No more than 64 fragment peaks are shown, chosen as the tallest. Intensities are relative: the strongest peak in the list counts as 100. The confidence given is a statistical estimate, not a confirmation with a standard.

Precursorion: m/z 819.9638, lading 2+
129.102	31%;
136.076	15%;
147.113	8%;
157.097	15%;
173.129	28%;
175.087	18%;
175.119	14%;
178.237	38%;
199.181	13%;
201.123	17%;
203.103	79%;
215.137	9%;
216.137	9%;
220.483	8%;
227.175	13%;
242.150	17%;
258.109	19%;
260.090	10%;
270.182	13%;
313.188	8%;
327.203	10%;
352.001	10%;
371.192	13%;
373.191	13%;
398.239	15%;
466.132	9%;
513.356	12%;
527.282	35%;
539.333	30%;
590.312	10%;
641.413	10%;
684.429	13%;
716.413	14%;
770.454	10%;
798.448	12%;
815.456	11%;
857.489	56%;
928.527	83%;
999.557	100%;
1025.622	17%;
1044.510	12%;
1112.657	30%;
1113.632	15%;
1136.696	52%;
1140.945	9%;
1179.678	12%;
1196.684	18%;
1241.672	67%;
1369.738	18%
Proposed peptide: [Carbamyl]-LLQELAASEQPLKR - 85%
Modifications: carbamylation on the N-terminus; Molecular formula: C71H123N21O23; Theoretical neutral mass: 1637.9101 Da; Matched intensity: 51%; Cleavages seen: 11 of 13; Stretches of unproven order: P11-K13
Peak labels:
y1 175.119
y4 513.356
y5 641.413
y6 770.454
y7 857.489
y8 928.527
y9 999.557
y10 1112.657
y11 1241.672
y12 1369.738
b1 157.097
b2 270.182
b3 398.239
b4 527.282
a1 129.102
int LQ 242.150
int QE 258.109
int LQE 371.192

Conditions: The study covers Spodoptera frugiperda and Trichoplusia ni. The sample: strain: High Five; material: cells; extract: tryptic peptides, high pH reversed-phase prefractionated; method: MaxQuant Andromeda peak list, HCD FTMS. Enzyme: trypsin. Peaks come from MaxQuant's processed lists, in which most multiply charged fragments are given as 1+.